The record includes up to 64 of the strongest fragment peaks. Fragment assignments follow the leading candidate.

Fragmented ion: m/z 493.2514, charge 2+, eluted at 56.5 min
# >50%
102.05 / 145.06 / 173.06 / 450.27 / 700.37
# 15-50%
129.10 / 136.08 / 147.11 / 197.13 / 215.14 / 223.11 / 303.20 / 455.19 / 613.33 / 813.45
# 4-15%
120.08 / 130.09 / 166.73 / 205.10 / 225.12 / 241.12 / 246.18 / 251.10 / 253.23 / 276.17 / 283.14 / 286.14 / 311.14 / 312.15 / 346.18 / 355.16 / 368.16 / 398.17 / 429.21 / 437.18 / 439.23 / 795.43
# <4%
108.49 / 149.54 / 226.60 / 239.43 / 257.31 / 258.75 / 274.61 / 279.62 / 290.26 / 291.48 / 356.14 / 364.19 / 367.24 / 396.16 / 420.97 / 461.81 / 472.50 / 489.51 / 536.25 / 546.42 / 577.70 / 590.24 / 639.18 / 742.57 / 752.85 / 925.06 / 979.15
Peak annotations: 147.11 -> y1+, 246.18 -> y2+, 303.20 -> y3+, 450.27 -> y4+, 613.33 -> y5+, 700.37 -> y6+, 813.45 -> y7+, 173.06 -> b1+, 286.14 -> b2+, 129.10 -> y1-H2O+, 130.09 -> y1-NH3+, 795.43 -> y7-H2O+, 355.16 -> b3-H2O+, 145.06 -> a1+, 205.10 -> internal-FG, 223.11 -> internal-SY-CO, 251.10 -> internal-SY, 283.14 -> internal-YF-CO, 311.14 -> internal-YF, 368.16 -> internal-YFG, 398.17 -> internal-SYF, 455.19 -> internal-SYFG, 102.05 -> E immonium, 120.08 -> F immonium, 136.08 -> Y immonium
Peptide matches:
  (carb)-ELSYFGVK (0.99)
Formula: C46H68N10O14
Theoretical neutral mass: 984.4916 Da
Share of listed intensity explained: 79%
Bond coverage: 7 of 7
Taxon: Homo sapiens
Neutral mass: 984.488 Da
Order not fixed by the main ion series: none

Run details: The biological source of the sample is Homo sapiens. Sample conditions: clinical group: histologically normal; time: adult; material: liver; extract: basic reversed-phase peptide fractionation; method: basic reversed-phase fractionation, LTQ Orbitrap Velos; fraction: 11. The protease used was trypsin. Which fragmentation method? HCD.